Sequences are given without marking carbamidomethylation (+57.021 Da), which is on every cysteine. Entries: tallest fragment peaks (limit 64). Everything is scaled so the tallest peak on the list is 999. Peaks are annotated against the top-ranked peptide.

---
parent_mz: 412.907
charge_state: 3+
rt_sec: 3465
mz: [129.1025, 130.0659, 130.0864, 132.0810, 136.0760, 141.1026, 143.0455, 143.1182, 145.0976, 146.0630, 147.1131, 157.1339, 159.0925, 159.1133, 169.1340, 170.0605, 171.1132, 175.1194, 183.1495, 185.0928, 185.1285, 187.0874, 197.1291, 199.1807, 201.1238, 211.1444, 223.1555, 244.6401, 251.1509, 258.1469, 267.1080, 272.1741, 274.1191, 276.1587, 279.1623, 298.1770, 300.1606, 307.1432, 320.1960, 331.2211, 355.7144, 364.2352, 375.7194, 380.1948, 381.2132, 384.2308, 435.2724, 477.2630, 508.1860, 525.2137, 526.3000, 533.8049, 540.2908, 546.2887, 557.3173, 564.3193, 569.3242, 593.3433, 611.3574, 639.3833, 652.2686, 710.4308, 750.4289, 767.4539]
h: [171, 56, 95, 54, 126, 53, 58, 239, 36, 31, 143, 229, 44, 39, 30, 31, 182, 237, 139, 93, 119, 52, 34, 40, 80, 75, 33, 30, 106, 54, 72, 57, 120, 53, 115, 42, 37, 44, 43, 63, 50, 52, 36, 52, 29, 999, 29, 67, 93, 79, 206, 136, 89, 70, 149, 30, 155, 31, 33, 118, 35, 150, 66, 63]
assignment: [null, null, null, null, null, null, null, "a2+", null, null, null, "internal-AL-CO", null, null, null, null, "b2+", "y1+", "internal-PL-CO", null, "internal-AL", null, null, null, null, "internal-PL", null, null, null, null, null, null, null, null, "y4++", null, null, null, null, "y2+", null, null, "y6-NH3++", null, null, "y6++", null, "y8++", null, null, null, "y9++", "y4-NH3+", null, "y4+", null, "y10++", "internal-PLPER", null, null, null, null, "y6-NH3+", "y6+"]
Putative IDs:
1. VALADPLPERR | 99%
Modifications: none; Matched intensity: 52%; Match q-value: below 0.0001; Neutral mass: 1235.699 Da

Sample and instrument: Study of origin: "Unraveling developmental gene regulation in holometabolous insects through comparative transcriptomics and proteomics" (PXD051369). Biological source: Bombyx mori. The sample: material: whole animal; time: pupa, day 3 post-pupation; stage: pupa. Protease used: trypsin. The peptide ions were fragmented by HCD; the mass spectrometer was Orbitrap Exploris 480.